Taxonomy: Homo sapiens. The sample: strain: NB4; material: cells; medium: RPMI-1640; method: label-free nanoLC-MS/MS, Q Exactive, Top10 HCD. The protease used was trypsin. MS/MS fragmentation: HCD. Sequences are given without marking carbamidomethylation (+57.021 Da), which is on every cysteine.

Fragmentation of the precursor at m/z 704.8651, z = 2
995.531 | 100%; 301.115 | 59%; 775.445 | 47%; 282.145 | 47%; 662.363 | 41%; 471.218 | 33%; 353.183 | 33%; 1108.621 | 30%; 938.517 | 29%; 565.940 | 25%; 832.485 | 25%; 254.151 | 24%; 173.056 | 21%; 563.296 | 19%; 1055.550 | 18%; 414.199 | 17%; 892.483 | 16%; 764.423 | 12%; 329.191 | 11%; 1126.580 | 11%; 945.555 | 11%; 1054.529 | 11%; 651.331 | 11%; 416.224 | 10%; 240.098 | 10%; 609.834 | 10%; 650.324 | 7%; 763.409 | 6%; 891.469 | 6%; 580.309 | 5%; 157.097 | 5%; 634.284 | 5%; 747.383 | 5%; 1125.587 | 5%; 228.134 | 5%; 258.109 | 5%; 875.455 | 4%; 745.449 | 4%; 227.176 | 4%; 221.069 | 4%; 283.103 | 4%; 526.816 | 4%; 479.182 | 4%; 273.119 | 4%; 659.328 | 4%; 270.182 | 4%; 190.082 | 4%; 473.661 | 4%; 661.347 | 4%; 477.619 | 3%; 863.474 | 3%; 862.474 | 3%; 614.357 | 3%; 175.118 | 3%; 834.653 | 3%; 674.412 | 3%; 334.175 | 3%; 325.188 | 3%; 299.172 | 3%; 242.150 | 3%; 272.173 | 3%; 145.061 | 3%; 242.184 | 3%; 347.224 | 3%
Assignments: y1+ = 175.118, y2+ = 272.173, y3+ = 329.191, y4+ = 416.224, y5+ = 563.296, y6+ = 662.363, y7+ = 775.445, y8+ = 938.517, y9+ = 995.531, y10+ = 1108.621, b1+ = 173.056, b2+ = 301.115, b3+ = 414.199, b4+ = 471.218, b5+ = 634.284, y11-H2O++ = 609.834, b2-H2O+ = 283.103, a1+ = 145.061, a2+ = 273.119, QL internal = 242.150, QLG internal = 299.172, LGY internal = 334.175
Best candidate: (+43.01)-EQLGYIVFSGPR
Est. probability: 99%
Modified residues: carbamylation on the N-terminus
Molecular formula: C64H97N17O19
Share of listed intensity explained: 55%
Bonds covered: 11 of 11
Order taken from the database: none